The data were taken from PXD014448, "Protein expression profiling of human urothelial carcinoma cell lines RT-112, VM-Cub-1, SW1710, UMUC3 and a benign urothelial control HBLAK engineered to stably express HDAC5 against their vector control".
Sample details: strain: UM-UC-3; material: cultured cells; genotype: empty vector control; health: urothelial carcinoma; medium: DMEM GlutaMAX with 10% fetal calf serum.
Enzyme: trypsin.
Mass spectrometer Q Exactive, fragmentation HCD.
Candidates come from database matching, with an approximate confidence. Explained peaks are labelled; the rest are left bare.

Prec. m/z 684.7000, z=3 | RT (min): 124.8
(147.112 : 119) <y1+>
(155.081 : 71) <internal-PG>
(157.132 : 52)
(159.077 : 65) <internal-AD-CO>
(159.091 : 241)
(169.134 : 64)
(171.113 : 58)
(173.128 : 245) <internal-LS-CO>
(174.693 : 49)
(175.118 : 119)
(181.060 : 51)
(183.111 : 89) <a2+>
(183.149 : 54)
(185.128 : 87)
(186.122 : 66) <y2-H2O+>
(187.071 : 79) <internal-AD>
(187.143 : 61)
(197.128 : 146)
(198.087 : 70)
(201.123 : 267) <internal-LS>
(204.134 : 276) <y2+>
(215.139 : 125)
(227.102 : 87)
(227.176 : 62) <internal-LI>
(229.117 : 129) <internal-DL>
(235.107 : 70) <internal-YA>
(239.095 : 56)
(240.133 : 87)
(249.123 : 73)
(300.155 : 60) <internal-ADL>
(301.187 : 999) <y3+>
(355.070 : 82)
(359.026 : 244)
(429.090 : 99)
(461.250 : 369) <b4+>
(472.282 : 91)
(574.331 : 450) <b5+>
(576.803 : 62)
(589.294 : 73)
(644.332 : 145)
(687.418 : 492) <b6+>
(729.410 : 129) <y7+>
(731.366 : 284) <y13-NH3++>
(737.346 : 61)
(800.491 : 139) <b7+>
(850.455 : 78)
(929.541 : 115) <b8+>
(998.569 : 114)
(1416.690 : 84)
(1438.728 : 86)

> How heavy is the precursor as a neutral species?
Multiplying (m/z − 1.00728) by 3 gives a neutral mass of 2051.078 Da.

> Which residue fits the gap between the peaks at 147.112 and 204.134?
The distance between the peaks is 57.022, which fits the residue mass of glycine (G), 57.021.

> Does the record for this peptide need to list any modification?
Yes, the peptide is modified: cyclisation to pyroglutamate on the N-terminus and carbamidomethylation on C9.

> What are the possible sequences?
{"[Gln->pyro-Glu]-QVIHLILEC[Carbamidomethyl]YADLSLPGK": 0.99}

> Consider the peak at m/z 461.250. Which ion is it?
Ion b4+ is the peak at m/z 461.250: the first 4 residues (QVIH), charge 1+.

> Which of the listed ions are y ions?
y1, y2, y3 and y7.

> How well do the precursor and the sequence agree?
m/z calculated: 684.6993. Resulting error: +1.0 ppm.